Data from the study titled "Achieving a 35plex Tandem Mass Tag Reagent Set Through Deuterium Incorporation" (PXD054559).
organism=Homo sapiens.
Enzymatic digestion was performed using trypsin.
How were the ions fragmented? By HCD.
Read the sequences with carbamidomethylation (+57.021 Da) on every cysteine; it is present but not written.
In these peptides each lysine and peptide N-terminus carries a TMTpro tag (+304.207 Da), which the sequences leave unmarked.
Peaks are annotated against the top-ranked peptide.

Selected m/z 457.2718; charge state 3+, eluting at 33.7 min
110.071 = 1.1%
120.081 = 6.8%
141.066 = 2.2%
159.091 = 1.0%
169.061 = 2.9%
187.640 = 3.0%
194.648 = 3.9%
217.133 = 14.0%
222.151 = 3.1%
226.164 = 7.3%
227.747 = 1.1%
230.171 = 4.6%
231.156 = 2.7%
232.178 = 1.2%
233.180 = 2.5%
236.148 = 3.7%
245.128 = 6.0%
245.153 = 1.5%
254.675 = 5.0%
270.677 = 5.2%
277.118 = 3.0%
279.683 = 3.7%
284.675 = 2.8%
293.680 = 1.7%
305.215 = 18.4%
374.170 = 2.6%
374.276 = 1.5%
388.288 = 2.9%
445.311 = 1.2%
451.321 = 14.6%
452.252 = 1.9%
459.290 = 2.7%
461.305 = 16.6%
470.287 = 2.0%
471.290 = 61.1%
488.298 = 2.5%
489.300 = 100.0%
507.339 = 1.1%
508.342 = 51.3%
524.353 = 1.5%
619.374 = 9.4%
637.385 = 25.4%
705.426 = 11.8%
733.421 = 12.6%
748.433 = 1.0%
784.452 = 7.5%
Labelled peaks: 451.321 (y1) | 226.164 (y1 2+) | 508.342 (y2) | 254.675 (y2 2+) | 637.385 (y3) | 784.452 (y4) | 489.300 (b2) | 733.421 (b4) | 619.374 (y3-H2O) | 471.290 (b2-H2O) | 374.276 (a1) | 461.305 (a2) | 705.426 (a4) | 217.133 (int PF-CO) | 245.128 (int PF) | 277.118 (int FE) | 374.170 (int PFE) | 120.081 (immonium F) | 305.215 (intact tag)
Top hit: PSPFEGK
How sure: 0.98
PTMs: only the fixed ones | Calculated monoisotopic mass: 1368.7898 Da | Error: +2.7 ppm | Matched intensity: 85% | Protein match: Serine/threonine-protein phosphatase 1 regulatory subunit 10 (PPP1R10, Q96QC0) | Position in protein: 319-325 | Protein's organism: Homo sapiens | Neutral mass: 1368.794 Da | Residues whose order the peaks leave open: P1-S2